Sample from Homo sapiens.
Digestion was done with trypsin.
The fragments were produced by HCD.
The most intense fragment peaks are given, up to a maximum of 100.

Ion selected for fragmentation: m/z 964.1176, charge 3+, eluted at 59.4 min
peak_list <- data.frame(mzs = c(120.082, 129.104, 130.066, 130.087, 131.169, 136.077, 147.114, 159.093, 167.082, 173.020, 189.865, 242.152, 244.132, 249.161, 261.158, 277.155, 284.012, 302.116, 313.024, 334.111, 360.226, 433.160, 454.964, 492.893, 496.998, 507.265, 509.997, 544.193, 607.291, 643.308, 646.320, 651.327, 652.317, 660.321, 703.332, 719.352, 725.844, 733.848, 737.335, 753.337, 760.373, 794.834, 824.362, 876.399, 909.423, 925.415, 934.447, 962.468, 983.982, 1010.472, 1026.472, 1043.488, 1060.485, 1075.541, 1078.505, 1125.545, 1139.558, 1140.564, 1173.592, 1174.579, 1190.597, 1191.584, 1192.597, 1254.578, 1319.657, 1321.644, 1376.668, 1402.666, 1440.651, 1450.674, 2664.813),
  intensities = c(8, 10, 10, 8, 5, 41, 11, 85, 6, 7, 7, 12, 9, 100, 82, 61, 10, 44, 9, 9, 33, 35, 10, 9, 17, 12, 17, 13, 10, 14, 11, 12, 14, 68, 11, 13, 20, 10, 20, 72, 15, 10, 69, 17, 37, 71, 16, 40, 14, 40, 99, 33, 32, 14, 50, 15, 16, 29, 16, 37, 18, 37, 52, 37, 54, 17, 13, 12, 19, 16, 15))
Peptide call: YLFTGHTNGSIQMWDLTTAMDM[Oxidation]VNK
Probability: 0.80
Next best: YLFTGHTNGSIQMWDLTTAM[Oxidation]DMVNK (prob. 0.20)
Fragment ions for the first candidate: 120.082 immonium F, 129.104 y1-H2O, 130.087 y1-NH3, 136.077 immonium Y, 147.114 y1, 159.093 immonium W, 242.152 IQ internal, 244.132 y2-NH3, 249.161 a2, 261.158 y2, 277.155 b2, 302.116 WD internal, 360.226 y3, 507.265 y4, 651.327 b12-H2O++, 660.321 b12++, 719.352 b6, 725.844 b13++, 753.337 y6, 760.373 y7-CH4SO, 824.362 y7, 876.399 b15++, 925.415 y8, 934.447 b8, 962.468 y9-CH4SO, 1026.472 y9, 1060.485 b10-H2O, 1078.505 b10, 1139.558 y10, 1173.592 b11-H2O, 1191.584 b11, 1192.597 b11 iso1, 1254.578 y11, 1319.657 b12, 1440.651 y12, 1450.674 b13